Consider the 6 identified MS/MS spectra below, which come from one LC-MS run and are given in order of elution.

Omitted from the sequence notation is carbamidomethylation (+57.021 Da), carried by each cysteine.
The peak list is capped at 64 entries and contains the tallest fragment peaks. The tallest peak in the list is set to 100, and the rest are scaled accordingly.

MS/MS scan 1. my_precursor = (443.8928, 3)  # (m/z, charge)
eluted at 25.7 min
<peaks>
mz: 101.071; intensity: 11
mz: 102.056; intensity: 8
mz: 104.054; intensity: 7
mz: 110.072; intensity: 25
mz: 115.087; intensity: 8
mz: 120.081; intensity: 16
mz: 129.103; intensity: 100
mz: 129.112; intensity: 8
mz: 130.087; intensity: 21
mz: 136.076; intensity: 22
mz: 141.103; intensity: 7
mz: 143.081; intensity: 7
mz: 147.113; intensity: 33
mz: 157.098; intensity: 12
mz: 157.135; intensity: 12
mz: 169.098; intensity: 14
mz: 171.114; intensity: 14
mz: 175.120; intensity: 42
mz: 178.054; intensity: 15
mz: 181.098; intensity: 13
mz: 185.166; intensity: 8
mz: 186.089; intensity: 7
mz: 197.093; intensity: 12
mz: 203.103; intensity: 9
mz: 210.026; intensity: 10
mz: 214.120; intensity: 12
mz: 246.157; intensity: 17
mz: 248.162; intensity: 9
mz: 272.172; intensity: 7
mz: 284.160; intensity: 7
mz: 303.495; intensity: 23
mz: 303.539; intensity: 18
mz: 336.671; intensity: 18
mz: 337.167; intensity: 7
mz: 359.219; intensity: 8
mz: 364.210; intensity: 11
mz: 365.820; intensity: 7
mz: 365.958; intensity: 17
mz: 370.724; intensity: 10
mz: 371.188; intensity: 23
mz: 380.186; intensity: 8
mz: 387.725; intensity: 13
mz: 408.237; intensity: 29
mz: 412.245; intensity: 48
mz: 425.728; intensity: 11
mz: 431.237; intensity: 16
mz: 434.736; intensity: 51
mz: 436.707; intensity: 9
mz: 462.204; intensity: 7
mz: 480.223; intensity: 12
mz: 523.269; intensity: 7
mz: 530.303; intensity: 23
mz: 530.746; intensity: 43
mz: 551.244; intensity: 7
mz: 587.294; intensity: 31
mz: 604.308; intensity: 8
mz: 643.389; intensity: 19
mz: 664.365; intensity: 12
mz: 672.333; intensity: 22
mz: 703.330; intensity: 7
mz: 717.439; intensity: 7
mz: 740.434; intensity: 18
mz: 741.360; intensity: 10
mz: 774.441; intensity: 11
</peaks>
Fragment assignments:
102.06,Imm-E
104.05,Imm-M
110.07,Imm-H
129.10,a2
129.11,Imm-R
157.10,b2
175.12,y1
371.19,y6++
436.71,y7++
480.22,y8++
530.75,y9++
587.29,y10++
604.31,y5
741.36,y6
Best hit: GVITSMHDEKGR
Posterior probability: 99%
Other contenders: nothing close
Modified residues: none
Cleavages seen: 7 of 11
Protein match: Pseudouridine synthase (KB449_10725, A0ABT6TFG1)

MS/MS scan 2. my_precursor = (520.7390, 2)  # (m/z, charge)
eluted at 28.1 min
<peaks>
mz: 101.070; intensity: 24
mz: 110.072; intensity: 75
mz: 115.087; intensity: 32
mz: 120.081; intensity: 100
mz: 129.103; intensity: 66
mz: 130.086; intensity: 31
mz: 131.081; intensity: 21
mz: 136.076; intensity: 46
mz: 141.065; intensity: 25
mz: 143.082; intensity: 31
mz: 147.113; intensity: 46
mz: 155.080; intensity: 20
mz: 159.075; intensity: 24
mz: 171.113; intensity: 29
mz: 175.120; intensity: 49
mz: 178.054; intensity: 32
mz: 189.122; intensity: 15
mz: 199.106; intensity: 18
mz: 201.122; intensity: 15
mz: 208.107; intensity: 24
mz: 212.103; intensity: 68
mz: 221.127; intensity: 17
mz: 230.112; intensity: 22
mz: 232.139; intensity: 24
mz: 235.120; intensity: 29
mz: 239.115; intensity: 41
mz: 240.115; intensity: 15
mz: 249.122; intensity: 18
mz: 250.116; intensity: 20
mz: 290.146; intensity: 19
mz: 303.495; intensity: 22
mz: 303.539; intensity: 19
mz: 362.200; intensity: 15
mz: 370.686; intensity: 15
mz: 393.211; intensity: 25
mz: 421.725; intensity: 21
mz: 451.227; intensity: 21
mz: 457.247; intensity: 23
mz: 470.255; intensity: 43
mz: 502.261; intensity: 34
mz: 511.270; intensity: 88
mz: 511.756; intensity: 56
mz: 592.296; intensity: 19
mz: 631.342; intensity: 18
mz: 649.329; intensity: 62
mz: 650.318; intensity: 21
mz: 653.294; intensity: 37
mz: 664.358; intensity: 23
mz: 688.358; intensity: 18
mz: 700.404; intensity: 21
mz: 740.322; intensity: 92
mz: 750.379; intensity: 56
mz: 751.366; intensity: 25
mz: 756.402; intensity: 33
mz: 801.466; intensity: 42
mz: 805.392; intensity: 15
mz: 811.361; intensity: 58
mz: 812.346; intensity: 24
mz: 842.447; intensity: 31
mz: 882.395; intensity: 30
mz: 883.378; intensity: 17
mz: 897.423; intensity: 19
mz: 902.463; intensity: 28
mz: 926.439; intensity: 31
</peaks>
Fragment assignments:
120.08,Imm-F
131.08,a2
141.07,b2-H2O
159.08,b2
175.12,y1
212.10,b3-H2O
230.11,b3
451.23,y3
653.29,y5
740.32,y6
811.36,y7
882.40,y8
Best hit: GTAASSDFER
Posterior probability: 99%
Other contenders: nothing close
Modified residues: none
Cleavages seen: 6 of 9
Protein match: LCP family protein (KB449_16505, A0ABT6TIM7)

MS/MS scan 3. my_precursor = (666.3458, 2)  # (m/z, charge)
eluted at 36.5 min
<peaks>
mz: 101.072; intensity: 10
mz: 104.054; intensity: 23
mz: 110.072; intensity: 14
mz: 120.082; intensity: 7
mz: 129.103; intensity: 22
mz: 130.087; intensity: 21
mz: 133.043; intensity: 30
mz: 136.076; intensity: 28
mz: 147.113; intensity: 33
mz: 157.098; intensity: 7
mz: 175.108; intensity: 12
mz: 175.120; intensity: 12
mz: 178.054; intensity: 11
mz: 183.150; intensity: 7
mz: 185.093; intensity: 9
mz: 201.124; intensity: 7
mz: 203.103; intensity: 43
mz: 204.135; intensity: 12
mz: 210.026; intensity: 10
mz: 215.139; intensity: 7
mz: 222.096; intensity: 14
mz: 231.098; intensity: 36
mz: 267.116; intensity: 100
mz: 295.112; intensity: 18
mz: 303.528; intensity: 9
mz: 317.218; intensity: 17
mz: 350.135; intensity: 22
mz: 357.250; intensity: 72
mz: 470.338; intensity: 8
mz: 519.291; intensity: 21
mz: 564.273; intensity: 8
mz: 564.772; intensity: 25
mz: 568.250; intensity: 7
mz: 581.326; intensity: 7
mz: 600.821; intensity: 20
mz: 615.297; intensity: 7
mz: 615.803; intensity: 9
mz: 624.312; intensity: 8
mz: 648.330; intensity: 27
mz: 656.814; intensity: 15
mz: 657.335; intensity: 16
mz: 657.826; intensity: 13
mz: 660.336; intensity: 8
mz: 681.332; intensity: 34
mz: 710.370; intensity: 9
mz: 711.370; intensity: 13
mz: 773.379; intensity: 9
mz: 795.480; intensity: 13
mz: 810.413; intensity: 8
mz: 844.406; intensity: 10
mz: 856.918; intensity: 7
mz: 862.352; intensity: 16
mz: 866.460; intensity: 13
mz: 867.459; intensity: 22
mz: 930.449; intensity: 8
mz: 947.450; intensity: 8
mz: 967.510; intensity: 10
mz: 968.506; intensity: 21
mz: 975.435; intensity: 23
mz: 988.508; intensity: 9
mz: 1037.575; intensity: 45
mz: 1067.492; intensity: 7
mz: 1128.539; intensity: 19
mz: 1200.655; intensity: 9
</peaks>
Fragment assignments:
101.07,Imm-Q
104.05,Imm-M
110.07,Imm-H
129.10,y1-H2O
130.09,y1-NH3
136.08,Imm-Y
147.11,y1
267.12,a2
295.11,b2
357.25,y3
470.34,y4
519.29,y10++
600.82,y11++
657.34,precursor-H2O++
657.83,precursor-NH3++
795.48,y7
862.35,b8
975.44,b9
1037.58,y10
Best hit: MYGGQSTHIPLK
Posterior probability: 99%
Other contenders: nothing close
Modified residues: none
Cleavages seen: 6 of 11

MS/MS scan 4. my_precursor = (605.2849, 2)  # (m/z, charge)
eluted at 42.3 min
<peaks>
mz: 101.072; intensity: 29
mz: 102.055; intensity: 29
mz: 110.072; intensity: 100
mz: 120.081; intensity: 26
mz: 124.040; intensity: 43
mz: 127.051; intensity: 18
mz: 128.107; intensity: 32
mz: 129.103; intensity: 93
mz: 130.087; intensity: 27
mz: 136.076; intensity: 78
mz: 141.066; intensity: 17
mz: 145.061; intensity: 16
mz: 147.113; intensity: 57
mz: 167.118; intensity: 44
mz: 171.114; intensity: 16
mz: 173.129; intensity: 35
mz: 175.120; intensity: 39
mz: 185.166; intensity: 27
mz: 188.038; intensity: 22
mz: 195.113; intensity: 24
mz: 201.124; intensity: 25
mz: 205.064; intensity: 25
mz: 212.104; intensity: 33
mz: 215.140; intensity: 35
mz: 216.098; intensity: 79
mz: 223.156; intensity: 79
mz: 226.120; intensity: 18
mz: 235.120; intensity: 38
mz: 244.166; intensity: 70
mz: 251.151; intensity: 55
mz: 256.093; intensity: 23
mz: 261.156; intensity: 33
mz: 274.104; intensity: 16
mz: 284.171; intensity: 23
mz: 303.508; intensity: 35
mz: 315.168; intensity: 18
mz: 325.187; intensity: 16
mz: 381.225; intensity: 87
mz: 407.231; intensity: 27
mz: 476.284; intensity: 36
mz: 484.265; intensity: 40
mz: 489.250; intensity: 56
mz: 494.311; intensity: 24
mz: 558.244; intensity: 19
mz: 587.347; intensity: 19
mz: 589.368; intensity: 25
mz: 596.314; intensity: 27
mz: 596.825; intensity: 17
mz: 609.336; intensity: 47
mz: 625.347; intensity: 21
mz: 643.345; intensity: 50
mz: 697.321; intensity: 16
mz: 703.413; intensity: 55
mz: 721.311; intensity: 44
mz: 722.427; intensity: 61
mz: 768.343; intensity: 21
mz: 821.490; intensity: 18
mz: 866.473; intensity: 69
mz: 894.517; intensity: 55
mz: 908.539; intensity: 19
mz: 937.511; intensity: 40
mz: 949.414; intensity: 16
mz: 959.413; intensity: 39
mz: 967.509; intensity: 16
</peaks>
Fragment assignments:
110.07,Imm-H
120.08,Imm-F
129.10,y1-H2O
130.09,y1-NH3
136.08,Imm-Y
147.11,y1
223.16,a2
251.15,b2
261.16,y2
489.25,y4
721.31,b5
949.41,b7
959.41,y7
Best hit: HICFYPMNK
Posterior probability: 99%
Other contenders: nothing close
Modified residues: only the fixed ones
Cleavages seen: 4 of 8

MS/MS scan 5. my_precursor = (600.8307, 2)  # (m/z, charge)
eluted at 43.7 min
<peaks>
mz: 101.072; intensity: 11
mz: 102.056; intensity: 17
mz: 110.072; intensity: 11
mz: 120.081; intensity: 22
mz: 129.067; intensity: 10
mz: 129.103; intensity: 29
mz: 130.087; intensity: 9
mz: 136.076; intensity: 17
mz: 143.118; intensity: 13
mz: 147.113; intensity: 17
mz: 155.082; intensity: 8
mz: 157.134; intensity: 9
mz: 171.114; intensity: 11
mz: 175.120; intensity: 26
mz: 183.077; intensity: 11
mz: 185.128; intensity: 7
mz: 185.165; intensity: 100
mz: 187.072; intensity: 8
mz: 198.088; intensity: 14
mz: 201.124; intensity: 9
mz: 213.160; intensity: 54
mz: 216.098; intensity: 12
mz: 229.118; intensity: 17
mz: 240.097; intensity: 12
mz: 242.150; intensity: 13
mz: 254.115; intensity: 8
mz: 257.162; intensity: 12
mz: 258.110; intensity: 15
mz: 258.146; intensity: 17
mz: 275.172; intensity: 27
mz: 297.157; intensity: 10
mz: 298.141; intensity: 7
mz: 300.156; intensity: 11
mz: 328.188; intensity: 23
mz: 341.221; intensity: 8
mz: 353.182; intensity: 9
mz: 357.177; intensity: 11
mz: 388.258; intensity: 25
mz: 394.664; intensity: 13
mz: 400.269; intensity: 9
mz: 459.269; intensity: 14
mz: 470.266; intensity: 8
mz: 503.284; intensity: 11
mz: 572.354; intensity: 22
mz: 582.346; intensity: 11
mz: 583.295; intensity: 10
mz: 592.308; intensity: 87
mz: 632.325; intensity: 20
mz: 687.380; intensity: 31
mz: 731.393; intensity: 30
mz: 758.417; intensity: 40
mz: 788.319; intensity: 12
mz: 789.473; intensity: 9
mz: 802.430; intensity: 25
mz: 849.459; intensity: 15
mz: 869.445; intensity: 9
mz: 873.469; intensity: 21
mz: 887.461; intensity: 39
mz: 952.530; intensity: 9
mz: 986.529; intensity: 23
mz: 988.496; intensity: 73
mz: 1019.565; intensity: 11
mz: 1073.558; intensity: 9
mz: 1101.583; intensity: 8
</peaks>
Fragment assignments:
101.07,Imm-Q
102.06,Imm-E
129.10,y1-H2O
130.09,y1-NH3
143.12,internal AV-CO
147.11,y1
171.11,internal AV
185.17,a2
187.07,internal DA
201.12,internal LD-CO
213.16,b2
229.12,internal LD
242.15,internal LQ
257.16,y2-H2O
258.11,internal DAA
258.15,y2-NH3
275.17,y2
300.16,internal LDA
328.19,b3
357.18,internal DLQ
388.26,y3
470.27,b5
503.28,y4
592.31,precursor-NH3++
632.33,y5
731.39,y6
802.43,y7
873.47,y8
988.50,y9
1101.58,y10
Best hit: VLDAAVEDLQK
Posterior probability: 99%
Other contenders: nothing close
Modified residues: none
Cleavages seen: 10 of 10
Protein match: Large ribosomal subunit protein uL5 (rplE, A0ABT6T991)

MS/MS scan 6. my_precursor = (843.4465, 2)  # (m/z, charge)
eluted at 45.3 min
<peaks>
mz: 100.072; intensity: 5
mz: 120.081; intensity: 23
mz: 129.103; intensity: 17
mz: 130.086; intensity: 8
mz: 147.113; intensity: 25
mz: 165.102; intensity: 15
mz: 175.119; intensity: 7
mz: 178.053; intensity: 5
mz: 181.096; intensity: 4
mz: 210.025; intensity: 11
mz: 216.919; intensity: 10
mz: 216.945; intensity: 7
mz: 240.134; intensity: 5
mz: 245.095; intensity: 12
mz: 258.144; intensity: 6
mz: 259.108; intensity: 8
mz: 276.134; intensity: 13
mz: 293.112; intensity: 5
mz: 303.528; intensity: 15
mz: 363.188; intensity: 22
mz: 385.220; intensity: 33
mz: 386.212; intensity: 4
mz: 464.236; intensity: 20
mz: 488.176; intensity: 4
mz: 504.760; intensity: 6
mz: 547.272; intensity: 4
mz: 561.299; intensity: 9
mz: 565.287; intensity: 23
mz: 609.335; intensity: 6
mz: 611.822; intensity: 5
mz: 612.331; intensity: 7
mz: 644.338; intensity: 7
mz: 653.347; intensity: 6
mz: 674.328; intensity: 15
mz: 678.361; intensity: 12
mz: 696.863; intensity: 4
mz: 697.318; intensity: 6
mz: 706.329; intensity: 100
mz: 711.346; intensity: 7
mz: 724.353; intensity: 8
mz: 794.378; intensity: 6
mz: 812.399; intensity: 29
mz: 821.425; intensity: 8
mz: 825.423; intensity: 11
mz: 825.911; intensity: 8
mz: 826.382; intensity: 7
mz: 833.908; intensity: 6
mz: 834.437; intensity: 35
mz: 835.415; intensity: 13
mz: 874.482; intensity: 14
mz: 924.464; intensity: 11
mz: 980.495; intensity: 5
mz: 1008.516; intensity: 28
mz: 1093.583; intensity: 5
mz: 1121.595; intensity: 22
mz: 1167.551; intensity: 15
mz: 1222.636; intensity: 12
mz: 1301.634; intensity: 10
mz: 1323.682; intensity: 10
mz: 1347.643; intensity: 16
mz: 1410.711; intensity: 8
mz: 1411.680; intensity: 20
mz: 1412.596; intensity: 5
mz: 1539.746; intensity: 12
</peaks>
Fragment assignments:
129.10,y1-H2O
130.09,y1-NH3
147.11,y1
258.14,y2-H2O
363.19,y3
385.22,b3
464.24,y4
504.76,b8++
547.27,y5-H2O
561.30,b9++
565.29,y5
611.82,b10++
653.35,b11-H2O++
678.36,y6
696.86,b12-H2O++
711.35,b5
794.38,b6-H2O
812.40,b6
834.44,precursor-H2O++
874.48,y8
1008.52,b8
1121.60,b9
1222.64,b10
1323.68,b11
1410.71,b12
1539.75,b13
Best hit: RLDYYTPVLTTSEK
Posterior probability: 99%
Other contenders: nothing close
Modified residues: none
Cleavages seen: 9 of 13
Protein match: ABC transporter substrate-binding protein (KB449_15120, A0ABT6THI5)

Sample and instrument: Biological source: Cohnella sp. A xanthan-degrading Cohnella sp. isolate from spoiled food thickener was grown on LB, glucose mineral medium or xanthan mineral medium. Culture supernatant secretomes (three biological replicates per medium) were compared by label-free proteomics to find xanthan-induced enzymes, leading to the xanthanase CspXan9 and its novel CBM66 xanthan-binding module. Sample details: strain: 56 VKM B-36720; genome: JAZDQE000000000; material: culture supernatant (secretome); extract: in-gel tryptic digest. Protein cleavage by trypsin. Run on Q Exactive HF, fragmented with HCD.